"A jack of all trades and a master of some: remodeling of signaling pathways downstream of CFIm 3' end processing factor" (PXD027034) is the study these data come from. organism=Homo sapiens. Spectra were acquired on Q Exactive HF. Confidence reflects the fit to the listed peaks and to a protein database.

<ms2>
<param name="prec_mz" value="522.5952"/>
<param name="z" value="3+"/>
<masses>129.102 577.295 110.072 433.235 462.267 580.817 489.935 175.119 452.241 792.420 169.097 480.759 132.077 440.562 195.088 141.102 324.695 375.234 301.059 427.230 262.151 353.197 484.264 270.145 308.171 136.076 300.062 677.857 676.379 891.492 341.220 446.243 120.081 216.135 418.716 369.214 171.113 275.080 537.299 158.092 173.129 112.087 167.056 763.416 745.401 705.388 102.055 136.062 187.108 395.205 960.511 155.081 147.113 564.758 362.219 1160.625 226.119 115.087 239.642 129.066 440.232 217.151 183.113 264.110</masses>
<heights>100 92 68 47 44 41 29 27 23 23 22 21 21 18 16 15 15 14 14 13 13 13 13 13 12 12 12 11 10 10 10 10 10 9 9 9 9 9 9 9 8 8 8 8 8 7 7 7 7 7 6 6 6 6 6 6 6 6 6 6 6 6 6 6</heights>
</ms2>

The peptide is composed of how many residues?
Length: 14 residues.

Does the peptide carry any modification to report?
Modified: yes (phosphorylation on S6).

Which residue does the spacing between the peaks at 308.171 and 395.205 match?
The gap equals 87.034 and corresponds to serine (S), which has a residue mass of 87.032.

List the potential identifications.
{"LGHSLS[Phospho]VSKDSISR": "99%"}

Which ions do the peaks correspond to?
y1 175.119
y2 262.151
y3 375.234
y4 462.267
y5 577.295
y6 705.388
y6++ 353.197
y7 792.420
y8 891.492
y8++ 446.243
b2 171.113
b3 308.171
b4 395.205
y1-NH3 158.092
y9-H3PO4 960.511
y9-H3PO4++ 480.759
y10-H3PO4++ 537.299
y11-H3PO4 1160.625
y11-H3PO4++ 580.817
y13-H3PO4++ 677.857
b7-H3PO4 676.379
b8-H3PO4 763.416
p-H3PO4+++ 489.935
int(VS-H2O) 169.097
int(VS) 187.108
int(GH) 195.088
int(SK) 216.135
imm H 110.072
imm R-NH3 112.087

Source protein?
Junctional cadherin 5-associated protein (JCAD, Q9P266), residues 1314 to 1327.